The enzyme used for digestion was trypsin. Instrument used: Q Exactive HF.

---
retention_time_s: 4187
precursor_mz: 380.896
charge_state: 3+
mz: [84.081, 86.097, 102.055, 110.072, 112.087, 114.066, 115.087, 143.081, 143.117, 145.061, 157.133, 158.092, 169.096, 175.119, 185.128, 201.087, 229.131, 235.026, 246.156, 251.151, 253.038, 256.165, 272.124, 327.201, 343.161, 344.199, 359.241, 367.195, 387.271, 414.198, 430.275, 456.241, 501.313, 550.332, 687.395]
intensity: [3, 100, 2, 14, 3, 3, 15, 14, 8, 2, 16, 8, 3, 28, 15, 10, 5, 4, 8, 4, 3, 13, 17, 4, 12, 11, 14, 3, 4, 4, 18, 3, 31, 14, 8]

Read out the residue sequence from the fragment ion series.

The precursor, m/z 380.896 with charge state 3+, has neutral mass 1139.666 Da.

y series from the C-terminal end, starting value H2O + H+ (19.018):
y1 175.119: +156.101 = R
y2 246.156: +71.037 = A
y3 359.241: +113.085 = L/I
y4 430.275: +71.034 = A
y5 501.313: +71.038 = A
Between the last y ion and the whole peptide (MH+): 639.36 = an open gap

b series, N-terminal residue first, counted from a proton (1.007):
b2 185.128: +184.121 = a gap consistent with A + L/I
b3 256.165: +71.037 = A
b4 327.201: +71.036 = A
b5 456.241: +129.040 = E

Across the two ladders, b 456.241 to the complement of y 501.313: 184.13 = a gap consistent with A + L/I

Reading, N- to C-terminus: <184.121>AAE<184.13>AALAR (unresolved stretches are given as masses). L is written for L/I.

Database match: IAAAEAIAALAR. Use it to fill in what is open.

- IA: calculated 184.121, observed 184.121
- AI: calculated 184.121, observed 184.13
Its calculated mass is 1139.666 Da, and the precursor gives 1139.666.

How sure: almost certain, 99%
What each peak is: 175.119 (y1), 246.156 (y2), 359.241 (y3), 430.275 (y4), 501.313 (y5), 185.128 (b2), 256.165 (b3), 327.201 (b4), 456.241 (b5), 158.092 (y1-NH3), 229.131 (y2-NH3), 157.133 (a2), 115.087 (int. AA-CO), 143.081 (int. AA), 201.087 (int. AE), 272.124 (int. AAE), 343.161 (int. AAAE), 86.097 (imm(L/I)), 102.055 (imm(E)), 112.087 (imm(R-NH3))